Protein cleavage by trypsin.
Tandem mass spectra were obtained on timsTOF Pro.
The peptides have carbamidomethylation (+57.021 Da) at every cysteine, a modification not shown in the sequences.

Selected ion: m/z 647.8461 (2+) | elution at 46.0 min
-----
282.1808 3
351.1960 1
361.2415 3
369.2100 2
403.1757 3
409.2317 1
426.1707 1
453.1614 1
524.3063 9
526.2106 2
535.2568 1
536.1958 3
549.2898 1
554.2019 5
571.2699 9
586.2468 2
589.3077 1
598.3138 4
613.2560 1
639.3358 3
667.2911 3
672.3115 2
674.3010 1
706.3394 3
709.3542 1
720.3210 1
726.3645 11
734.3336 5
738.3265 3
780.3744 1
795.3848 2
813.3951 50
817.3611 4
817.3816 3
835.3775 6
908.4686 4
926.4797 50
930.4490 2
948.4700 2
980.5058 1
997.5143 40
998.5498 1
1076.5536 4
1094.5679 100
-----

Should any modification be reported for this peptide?
None to report.

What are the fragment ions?
361.2415 = y3, 524.3063 = y4, 639.3358 = y5, 726.3645 = y6, 813.3951 = y7, 926.4797 = y8, 997.5143 = y9, 1094.5679 = y10, 598.3138 = y11++, 369.2100 = b4, 795.3848 = y7-H2O, 908.4686 = y8-H2O, 1076.5536 = y10-H2O, 589.3077 = y11-H2O++, 282.1808 = int. PAL, 453.1614 = int. SSDY, 571.2699 = int. PALSSD

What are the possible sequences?
VTPALSSDYTLK
How sure: 99%

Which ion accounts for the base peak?
Ion: y10. m/z: 1094.5679. Corresponds to the last 10 residues (PALSSDYTLK), charge 1+.